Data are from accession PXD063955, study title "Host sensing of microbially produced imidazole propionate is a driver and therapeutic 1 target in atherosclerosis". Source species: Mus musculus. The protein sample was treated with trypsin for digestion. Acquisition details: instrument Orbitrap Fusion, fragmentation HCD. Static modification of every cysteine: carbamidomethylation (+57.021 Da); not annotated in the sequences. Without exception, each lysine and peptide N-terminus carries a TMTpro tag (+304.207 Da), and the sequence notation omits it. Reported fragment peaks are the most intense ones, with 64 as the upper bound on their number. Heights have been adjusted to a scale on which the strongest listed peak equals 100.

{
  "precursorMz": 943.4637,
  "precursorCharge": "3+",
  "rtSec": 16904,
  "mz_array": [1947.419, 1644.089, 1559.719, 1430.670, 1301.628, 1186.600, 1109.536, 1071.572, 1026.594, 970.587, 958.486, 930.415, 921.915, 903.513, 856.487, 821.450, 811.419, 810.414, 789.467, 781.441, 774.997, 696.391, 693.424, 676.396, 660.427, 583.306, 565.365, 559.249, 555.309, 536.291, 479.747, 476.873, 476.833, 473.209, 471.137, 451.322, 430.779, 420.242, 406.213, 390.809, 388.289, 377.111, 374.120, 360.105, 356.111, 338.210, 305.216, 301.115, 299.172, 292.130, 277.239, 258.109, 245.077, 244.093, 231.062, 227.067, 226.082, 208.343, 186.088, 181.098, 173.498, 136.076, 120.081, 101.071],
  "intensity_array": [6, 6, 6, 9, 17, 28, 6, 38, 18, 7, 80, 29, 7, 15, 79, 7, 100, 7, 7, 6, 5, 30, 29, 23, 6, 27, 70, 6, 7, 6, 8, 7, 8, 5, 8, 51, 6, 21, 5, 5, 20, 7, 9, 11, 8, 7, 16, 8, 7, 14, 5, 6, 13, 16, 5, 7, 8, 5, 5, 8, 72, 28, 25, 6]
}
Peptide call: DYLDFLDDEEDQGIYQNK - 0.99
PTMs: only the fixed ones; Monoisotopic mass: 2827.3685 Da; Matched intensity: 72%; Cleavages seen: 15 of 17; Protein: DNA replication licensing factor MCM3 (Mcm3, P25206); Location: 18-35; Taxon: Mus musculus; Precursor neutral mass: 2827.369 Da; Order taken from the database: D11-Q12, G13-I14
Matched peaks: 451.32 -> y1, 565.37 -> y2, 693.42 -> y3, 856.49 -> y4, 1026.59 -> y6, 420.24 -> b1, 583.31 -> b2, 696.39 -> b3, 811.42 -> b4, 958.49 -> b5, 1071.57 -> b6, 1186.60 -> b7, 1301.63 -> b8, 1430.67 -> b9, 1559.72 -> b10, 676.40 -> y3-NH3, 555.31 -> a2, 186.09 -> internal QG, 227.07 -> internal DE-H2O, 231.06 -> internal DD, 244.09 -> internal DQ, 245.08 -> internal DE, 292.13 -> internal YQ, 299.17 -> internal QGI, 301.12 -> internal DQG, 356.11 -> internal DEE-H2O, 360.11 -> internal DDE, 374.12 -> internal DEE, 101.07 -> immonium Q, 120.08 -> immonium F, 136.08 -> immonium Y, 305.22 -> cleaved tag